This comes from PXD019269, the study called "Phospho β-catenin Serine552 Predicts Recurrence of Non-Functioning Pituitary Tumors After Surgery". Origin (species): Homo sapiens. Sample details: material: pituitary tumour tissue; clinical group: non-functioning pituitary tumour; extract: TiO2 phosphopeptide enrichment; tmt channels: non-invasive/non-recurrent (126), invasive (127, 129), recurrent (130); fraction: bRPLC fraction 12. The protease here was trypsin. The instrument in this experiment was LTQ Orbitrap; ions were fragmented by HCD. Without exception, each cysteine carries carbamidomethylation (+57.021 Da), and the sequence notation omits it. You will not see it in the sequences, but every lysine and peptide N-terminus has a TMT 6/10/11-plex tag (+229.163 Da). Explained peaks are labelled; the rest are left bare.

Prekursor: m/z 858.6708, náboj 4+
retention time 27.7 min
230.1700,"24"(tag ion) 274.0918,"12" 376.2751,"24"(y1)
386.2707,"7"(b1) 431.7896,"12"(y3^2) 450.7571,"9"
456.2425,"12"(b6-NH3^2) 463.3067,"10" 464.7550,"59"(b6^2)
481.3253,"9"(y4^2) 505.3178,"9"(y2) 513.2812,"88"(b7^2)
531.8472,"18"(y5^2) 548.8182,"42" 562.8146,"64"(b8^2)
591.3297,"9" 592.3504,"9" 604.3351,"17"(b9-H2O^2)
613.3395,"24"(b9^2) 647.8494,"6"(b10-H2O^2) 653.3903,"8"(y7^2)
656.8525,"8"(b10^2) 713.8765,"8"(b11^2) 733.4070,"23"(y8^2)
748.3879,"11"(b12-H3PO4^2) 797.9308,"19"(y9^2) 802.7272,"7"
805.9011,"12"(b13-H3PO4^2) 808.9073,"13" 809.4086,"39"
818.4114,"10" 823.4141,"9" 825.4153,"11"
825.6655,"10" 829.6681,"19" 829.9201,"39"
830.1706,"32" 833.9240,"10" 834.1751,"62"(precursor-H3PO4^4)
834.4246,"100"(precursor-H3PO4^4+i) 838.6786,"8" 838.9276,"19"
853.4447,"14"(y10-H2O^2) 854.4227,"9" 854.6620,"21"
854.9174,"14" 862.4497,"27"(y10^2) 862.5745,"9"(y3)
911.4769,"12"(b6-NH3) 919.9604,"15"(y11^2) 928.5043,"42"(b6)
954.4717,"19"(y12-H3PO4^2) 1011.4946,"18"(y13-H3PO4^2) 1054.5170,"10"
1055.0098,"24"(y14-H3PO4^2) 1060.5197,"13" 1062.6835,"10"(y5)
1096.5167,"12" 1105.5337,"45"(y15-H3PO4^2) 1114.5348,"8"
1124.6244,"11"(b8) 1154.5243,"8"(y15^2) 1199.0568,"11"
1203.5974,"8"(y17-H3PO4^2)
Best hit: RPTETNPVTSNS(ph)DEECNETVKEK
Posterior probability: 0.95
Mods: phosphorylation on S12; Molecular formula: C130[13C]12H235N35[15N]3O55PS; Monoisotopic mass: 3430.6532 Da; Precursor mass error: +0.3 ppm; Explained intensity: 68%; Bonds covered: 17 of 22; Taxon: Homo sapiens; Precursor neutral mass: 3430.654 Da